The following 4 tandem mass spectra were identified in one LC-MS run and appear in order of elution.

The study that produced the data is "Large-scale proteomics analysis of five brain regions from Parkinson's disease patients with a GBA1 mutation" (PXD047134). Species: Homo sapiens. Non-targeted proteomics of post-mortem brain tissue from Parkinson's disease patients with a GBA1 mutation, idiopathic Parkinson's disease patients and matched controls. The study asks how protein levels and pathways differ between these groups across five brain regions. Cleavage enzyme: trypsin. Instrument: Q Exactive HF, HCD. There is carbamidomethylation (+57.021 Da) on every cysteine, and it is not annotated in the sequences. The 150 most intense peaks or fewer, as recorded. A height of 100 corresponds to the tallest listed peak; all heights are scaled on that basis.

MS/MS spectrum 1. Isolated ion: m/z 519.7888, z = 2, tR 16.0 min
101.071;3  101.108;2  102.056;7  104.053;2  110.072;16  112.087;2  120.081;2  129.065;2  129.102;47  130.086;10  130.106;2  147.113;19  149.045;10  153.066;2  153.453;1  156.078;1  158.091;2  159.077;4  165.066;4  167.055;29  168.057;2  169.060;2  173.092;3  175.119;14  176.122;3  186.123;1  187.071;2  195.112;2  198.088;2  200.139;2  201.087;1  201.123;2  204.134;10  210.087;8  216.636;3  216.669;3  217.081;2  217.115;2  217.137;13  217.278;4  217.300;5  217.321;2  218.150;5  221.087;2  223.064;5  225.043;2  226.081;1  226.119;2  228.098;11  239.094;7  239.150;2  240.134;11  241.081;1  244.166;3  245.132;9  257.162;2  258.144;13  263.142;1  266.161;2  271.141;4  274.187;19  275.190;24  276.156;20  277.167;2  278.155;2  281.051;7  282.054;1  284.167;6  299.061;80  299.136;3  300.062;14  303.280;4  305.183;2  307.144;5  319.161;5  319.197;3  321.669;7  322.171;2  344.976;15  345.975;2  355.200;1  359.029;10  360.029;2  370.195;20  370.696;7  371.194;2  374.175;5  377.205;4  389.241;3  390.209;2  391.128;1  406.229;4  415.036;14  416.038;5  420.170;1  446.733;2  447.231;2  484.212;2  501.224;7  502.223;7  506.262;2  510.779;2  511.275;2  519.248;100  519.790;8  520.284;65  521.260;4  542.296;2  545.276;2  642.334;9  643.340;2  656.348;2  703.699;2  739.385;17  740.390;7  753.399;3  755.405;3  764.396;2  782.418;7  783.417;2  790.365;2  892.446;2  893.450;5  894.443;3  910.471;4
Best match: KQGLDNVHK
Match confidence: fairly high, 90%
Modifications: none; Precursor neutral mass: 1037.563 Da
Interpreted peaks:
- 101.07: Q immonium
- 101.11: a1
- 110.07: H immonium
- 129.10: y1-H2O
- 130.09: y1-NH3
- 130.11: y1-H2O iso1
- 147.11: y1
- 239.15: b2-H2O
- 240.13: b2-NH3
- 257.16: b2
- 263.14: b5-NH3^2
- 266.16: y2-H2O
- 284.17: y2
- 446.73: b8^2
- 447.23: y8-NH3^2
- 510.78: p-H2O^2
- 511.28: p-H2O^2 iso1
- 519.79: p^2
- 542.30: b5
- 656.35: b6
- 755.41: b7
- 764.40: y7-H2O
- 782.42: y7
- 783.42: y7 iso1
- 892.45: b8
- 893.45: y8-NH3
- 910.47: y8

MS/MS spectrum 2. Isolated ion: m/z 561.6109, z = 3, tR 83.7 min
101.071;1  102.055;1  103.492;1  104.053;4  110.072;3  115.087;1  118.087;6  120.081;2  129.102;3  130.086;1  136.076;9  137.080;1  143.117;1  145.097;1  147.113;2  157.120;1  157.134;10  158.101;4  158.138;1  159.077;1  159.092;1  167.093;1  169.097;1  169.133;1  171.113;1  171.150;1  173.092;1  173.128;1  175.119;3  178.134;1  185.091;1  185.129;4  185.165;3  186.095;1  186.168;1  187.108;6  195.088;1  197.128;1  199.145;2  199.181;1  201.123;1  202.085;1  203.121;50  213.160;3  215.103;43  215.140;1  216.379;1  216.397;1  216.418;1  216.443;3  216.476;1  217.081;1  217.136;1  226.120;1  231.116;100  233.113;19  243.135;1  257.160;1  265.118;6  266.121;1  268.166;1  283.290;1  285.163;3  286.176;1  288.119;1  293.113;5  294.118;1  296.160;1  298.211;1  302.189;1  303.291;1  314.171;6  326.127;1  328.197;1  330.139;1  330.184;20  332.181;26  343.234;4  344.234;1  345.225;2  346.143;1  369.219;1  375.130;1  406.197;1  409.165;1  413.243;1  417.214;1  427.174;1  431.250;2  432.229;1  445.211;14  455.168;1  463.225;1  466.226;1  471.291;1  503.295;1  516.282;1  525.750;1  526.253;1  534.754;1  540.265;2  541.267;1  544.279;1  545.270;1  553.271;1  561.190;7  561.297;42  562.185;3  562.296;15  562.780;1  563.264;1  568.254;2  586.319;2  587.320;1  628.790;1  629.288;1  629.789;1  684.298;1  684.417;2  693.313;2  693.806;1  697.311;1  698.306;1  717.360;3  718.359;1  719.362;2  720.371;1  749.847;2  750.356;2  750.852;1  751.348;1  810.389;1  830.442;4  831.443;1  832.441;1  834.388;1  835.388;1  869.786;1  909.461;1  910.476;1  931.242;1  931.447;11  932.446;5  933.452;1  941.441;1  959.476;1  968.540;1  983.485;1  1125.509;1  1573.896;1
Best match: ALLEMGHPDSEQISR
Match confidence: fairly high, 90%
Modifications: none; Precursor neutral mass: 1681.811 Da
Interpreted peaks:
- 101.07: Q immonium
- 102.06: E immonium
- 104.05: M immonium
- 110.07: H immonium
- 157.13: a2
- 158.14: a2 iso1
- 175.12: y1
- 185.13: b2
- 298.21: b3
- 466.23: y8^2
- 503.30: y4
- 525.75: y9-H2O^2
- 526.25: y9-H2O^2 iso1
- 534.75: y9^2
- 563.26: y10^2
- 628.79: y11^2
- 629.29: y11^2 iso1
- 629.79: y11^2 iso2
- 684.30: y12-H2O^2
- 693.31: y12^2
- 719.36: y6
- 720.37: y6 iso1
- 749.85: y13^2
- 834.39: y7
- 835.39: y7 iso1
- 931.45: y8
- 932.45: y8 iso1
- 933.45: y8 iso2
- 1125.51: y10
Likely interfering peptide: YEIMDGAPVK, 2+, precursor 561.78. Ions: y1 147.11, b2 293.11, y3 343.23, b3 406.20, y5 471.29, y6 586.32, y7 717.36, y8 830.44

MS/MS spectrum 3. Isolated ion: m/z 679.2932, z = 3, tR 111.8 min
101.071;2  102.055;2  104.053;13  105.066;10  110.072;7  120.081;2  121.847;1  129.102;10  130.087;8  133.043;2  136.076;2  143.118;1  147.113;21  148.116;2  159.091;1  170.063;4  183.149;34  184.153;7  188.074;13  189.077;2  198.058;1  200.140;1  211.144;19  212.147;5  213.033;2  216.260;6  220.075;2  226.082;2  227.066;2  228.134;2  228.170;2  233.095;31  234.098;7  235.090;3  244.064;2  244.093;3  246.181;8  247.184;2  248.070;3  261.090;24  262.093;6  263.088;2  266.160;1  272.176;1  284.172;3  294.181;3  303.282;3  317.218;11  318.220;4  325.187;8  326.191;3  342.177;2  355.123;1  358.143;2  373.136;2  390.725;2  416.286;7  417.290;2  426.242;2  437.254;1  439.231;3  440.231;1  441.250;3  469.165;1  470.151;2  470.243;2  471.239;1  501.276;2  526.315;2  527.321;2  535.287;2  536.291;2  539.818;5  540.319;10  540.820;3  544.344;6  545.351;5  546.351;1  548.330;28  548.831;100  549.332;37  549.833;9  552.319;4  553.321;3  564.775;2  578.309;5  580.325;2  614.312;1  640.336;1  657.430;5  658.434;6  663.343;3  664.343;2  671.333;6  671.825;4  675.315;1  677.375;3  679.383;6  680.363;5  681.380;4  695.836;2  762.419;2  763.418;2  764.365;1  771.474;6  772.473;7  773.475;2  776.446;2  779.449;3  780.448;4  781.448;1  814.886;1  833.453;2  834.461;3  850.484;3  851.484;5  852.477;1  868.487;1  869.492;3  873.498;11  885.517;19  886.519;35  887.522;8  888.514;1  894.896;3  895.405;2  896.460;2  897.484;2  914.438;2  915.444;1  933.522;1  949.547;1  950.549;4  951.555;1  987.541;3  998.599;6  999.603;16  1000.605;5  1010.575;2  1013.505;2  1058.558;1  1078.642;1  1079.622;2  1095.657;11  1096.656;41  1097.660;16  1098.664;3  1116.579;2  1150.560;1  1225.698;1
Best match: SCCDYSLHVDISEWHK
Match confidence: fairly high, 90%
Modifications: only the fixed ones; Precursor neutral mass: 2034.858 Da
Interpreted peaks:
- 102.06: E immonium
- 110.07: H immonium
- 129.10: y1-H2O
- 130.09: y1-NH3
- 133.04: C(cam) immonium
- 136.08: Y immonium
- 147.11: y1
- 148.12: y1 iso1
- 159.09: W immonium
- 220.08: a2
- 248.07: b2
- 266.16: y2-H2O
- 284.17: y2
- 814.89: y13^2
- 894.90: y14^2
- 895.41: y14^2 iso1
- 914.44: y7
- 915.44: y7 iso1
- 1013.51: y8
- 1150.56: y9
Likely interfering peptide: MEPLNNLQVAVK, 2+, precursor 678.37. Ions: y2 246.18, b2 261.09, y3 317.22, b3 358.14, y4 416.29, y5 544.34, y6 657.43, y7 771.47, y8 885.52, y9 998.60, y10 1095.66

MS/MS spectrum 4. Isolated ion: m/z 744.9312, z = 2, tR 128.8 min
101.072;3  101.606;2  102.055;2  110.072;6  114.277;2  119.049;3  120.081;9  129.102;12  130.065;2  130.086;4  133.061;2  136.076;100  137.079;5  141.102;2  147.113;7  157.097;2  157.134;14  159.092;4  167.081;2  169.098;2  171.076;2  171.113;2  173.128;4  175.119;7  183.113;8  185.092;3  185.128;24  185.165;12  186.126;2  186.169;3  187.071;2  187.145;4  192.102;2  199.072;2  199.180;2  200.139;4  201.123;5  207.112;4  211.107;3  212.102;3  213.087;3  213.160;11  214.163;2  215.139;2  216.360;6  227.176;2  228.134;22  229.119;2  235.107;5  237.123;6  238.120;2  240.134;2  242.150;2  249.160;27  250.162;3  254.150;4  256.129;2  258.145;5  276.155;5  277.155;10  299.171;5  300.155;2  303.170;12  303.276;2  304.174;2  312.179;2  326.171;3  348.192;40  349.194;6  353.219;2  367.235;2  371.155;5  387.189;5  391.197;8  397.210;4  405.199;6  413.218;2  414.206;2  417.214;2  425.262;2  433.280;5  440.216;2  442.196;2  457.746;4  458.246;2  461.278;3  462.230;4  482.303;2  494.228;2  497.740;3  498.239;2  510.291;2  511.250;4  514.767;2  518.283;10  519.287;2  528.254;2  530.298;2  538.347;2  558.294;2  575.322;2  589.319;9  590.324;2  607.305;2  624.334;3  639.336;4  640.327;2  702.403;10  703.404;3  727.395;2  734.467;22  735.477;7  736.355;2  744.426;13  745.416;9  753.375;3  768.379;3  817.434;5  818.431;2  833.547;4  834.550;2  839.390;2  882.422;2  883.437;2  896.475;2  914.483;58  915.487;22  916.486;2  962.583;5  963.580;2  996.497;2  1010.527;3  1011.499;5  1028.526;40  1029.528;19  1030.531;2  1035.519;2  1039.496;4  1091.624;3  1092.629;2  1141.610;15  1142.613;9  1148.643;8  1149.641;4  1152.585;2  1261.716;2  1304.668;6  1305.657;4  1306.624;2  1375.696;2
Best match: LNLGEEVPVIIHR
Match confidence: fairly high, 90%
Modifications: none; Precursor neutral mass: 1487.848 Da
Interpreted peaks:
- 102.06: E immonium
- 110.07: H immonium
- 175.12: y1
- 200.14: a2
- 211.11: b2-NH3
- 228.13: b2
- 312.18: y2
- 425.26: y3
- 538.35: y4
- 734.47: y6
- 735.48: y6 iso1
- 833.55: y7
- 834.55: y7 iso1
- 962.58: y8
- 963.58: y8 iso1
- 1091.62: y9
- 1092.63: y9 iso1
- 1148.64: y10
- 1149.64: y10 iso1
- 1261.72: y11
Likely interfering peptide: LAYINPDLALEEK, 2+, precursor 744.90. Ions: y1 147.11, b2 185.13, y2 276.16, b3 348.19, y3 405.20, b4 461.28, y4 518.28, b5 575.32, y5 589.32, y6 702.40, y7 817.43, y8 914.48, y9 1028.53, y10 1141.61, y11 1304.67